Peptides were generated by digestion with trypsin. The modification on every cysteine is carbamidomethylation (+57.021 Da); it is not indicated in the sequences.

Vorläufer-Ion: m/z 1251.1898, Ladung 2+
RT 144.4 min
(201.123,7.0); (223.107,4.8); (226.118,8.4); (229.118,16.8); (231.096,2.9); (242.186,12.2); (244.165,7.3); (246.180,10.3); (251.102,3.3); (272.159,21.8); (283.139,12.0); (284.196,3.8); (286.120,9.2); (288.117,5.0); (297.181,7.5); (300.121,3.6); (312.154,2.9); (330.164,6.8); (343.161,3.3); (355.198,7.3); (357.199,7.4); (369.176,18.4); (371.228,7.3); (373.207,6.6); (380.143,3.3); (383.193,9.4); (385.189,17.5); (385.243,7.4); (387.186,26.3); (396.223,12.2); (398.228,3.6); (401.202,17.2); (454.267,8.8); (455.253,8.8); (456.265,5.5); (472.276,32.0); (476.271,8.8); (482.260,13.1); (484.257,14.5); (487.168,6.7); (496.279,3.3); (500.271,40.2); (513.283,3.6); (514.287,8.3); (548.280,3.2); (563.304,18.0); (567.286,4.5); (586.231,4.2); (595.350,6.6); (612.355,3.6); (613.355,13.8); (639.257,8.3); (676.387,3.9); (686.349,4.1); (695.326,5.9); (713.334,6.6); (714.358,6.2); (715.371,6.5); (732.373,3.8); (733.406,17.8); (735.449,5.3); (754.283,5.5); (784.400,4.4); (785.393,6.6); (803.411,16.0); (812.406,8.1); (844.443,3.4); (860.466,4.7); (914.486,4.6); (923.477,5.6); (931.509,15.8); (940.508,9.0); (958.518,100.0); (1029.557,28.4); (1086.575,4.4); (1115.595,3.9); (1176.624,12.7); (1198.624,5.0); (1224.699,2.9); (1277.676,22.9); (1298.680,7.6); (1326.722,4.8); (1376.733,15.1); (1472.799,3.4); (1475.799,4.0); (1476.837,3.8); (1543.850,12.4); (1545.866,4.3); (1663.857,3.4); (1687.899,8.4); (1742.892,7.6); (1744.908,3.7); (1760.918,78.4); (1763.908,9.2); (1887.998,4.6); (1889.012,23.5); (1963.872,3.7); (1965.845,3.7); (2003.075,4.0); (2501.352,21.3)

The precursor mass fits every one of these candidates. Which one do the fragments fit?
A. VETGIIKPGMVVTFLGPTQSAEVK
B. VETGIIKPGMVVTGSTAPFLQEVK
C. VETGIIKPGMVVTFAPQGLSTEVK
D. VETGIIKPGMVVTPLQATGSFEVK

C. A count of matched b and y ions gives 16 for A, 15 for B, 22 for C and 14 for D.

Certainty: 99%
Identified fragments:
| m/z | ion |
|---|---|
| 958.518 | y(9) |
| 1760.918 | y(17) |
| 500.271 | b(5) |
| 472.276 | a(5) |
| 1029.557 | y(10) |
| 387.186 | b(4) |
| 1889.012 | y(18) |
| 1277.676 | y(12) |
| 272.159 | internal TGI |
| 2501.352 | precursor |
| 369.176 | b(4)-H2O |
| 563.304 | y(5) |
| 733.406 | y(7) |
| 385.189 | internal PGMV |
| 401.202 | internal ETGI |
| 229.118 | b(2) |
| 1376.733 | y(13) |
| 484.257 | internal PGMVV |
| 613.355 | b(6) |
| 482.260 | b(5)-H2O |
| 1176.624 | y(11) |
| 1543.850 | b(15) |
| 242.186 | internal IK |
| 396.223 | internal PQGL |
| 283.139 | internal PQG |
| 246.180 | y(2) |
| 286.120 | internal PGM |
| 940.508 | y(9)-H2O |
| 476.271 | y(4) |
| 226.118 | internal PQ |
| 1742.892 | y(17)-H2O |
| 385.243 | internal TGII |
| 201.123 | a(2) |
| 330.164 | b(3) |
| 595.350 | b(6)-H2O |
| 288.117 | internal ETG |
| 1475.799 | y(14) |
| 676.387 | y(6) |
| 284.196 | internal GII |
| 1663.857 | y(16) |
| 1472.799 | b(14) |
| 844.443 | y(8)-NH3 |
| 231.096 | internal ET |
| 312.154 | b(3)-H2O |
| 1224.699 | b(12) |